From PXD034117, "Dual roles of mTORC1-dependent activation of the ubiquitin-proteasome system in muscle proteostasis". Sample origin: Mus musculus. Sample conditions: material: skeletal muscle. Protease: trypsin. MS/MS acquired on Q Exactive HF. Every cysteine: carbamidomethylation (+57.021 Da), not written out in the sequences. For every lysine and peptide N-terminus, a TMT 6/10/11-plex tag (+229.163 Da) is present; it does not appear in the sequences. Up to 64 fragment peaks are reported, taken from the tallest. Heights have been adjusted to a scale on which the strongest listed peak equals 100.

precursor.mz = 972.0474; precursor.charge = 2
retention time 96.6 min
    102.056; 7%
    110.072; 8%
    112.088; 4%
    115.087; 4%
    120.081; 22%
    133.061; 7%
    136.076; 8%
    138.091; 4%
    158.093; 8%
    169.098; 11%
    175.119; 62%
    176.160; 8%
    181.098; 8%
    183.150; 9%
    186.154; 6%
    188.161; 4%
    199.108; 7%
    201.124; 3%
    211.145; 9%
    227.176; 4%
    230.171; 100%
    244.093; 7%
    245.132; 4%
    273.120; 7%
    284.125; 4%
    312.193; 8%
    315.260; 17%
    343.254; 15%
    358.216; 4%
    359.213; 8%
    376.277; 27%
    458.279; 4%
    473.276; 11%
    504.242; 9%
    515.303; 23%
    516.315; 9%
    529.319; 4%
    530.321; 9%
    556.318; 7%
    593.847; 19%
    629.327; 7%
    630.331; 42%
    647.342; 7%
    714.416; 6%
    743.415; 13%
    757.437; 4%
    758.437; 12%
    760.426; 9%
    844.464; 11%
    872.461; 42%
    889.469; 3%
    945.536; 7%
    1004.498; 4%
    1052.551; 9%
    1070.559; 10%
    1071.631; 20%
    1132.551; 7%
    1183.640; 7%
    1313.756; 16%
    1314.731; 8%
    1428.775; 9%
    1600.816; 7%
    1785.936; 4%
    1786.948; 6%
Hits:
1. LGDDLEPTLMLLLDR [99%]
Modified residues: only the fixed ones
Formula: C83[13C]4H148N19[15N]O27S
Matched intensity: 64%
Backbone bonds with an ion: 9 of 14
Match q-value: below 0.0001
Protein match: Cullin-associated NEDD8-dissociated protein 2 (Cand2, Q6ZQ73)
Position in protein: 605-619
Species: Mus musculus
Precursor neutral mass: 1942.080 Da
Peak assignments: immonium E (102.056), immonium R-NH3 (112.088), y1-NH3 (158.093), y1 (175.119), PT-H2O internal (181.098), PT internal (199.108), LL internal (227.176), intact tag (230.171), LM internal (245.132), y2-NH3 (273.120), PTL internal (312.193), a1 (315.260), b1 (343.254), LML internal (358.216), b3 (515.303), y4 (516.315), PTLML internal (556.318), b4 (630.331), b5 (743.415), y6 (760.426), a6 (844.464), b6 (872.461), b8-H2O (1052.551), b8 (1070.559), y9 (1071.631), b9 (1183.640), y11 (1313.756), y12 (1428.775), y14 (1600.816)